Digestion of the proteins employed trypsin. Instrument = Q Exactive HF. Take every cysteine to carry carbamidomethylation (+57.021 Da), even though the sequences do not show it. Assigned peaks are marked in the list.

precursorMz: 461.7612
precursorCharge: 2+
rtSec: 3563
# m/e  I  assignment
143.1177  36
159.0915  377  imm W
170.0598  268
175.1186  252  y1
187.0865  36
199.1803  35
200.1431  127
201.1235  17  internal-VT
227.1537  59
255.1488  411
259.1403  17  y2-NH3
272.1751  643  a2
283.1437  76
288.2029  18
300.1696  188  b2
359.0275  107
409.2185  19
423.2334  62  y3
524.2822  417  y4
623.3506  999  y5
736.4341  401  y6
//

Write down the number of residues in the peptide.
Its length is 7 residues.

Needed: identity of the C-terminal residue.
R = arginine.

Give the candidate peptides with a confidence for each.
* WLVTFTR - 99%

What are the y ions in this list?
y1, y3, y4, y5 and y6.

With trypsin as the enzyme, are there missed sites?
There are none.